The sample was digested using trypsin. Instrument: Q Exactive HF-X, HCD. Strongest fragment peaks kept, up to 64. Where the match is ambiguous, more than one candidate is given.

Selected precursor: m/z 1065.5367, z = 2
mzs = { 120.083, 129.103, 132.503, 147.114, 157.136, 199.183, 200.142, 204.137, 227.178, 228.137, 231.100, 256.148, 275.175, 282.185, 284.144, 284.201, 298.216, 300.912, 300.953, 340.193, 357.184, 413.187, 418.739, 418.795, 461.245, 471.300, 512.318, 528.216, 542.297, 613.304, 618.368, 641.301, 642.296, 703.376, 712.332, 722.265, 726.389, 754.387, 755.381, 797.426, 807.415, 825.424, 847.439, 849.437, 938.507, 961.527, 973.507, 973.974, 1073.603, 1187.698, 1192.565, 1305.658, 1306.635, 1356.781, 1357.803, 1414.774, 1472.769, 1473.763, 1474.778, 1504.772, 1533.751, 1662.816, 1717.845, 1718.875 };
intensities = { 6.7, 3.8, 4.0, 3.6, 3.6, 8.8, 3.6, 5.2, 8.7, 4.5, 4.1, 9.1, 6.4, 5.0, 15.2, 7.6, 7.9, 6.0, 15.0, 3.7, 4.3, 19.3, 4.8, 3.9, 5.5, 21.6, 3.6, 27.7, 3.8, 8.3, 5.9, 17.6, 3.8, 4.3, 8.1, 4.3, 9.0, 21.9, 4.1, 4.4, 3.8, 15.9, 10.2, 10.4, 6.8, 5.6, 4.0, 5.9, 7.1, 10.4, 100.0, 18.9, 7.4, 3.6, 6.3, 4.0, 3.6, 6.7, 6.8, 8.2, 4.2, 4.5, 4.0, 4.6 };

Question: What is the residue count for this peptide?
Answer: 19 residues.

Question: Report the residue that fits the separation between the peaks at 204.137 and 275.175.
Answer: Gap 71.038: alanine (A), residue mass 71.037.

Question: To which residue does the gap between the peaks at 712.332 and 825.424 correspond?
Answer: The difference is 113.092, which corresponds to leucine or isoleucine (L/I), residue mass 113.084.

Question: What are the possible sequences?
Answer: {"ALPWEDLLPMDAC(cam)FPVAGK": "almost certain"}

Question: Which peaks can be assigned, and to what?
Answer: y11 1192.57; int. PWED 528.22; int. PWEDLL 754.39; y5 471.30; int. PWE 413.19; y12 1305.66; int. PWEDL 641.30; b7 825.42; y8 849.44; b6 712.33; b8 938.51; immonium F 120.08; y3 275.18; y6 618.37; y2 204.14; b3 282.19; int. VAG 228.14; y15 1662.82; a7 797.43; y14 1533.75; y1-H2O 129.10; b7-H2O 807.42; a2 157.14; y1 147.11

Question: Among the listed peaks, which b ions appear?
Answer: b3, b6, b7 and b8.

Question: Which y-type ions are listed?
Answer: y1, y2, y3, y5, y6, y8, y11, y12, y14 and y15.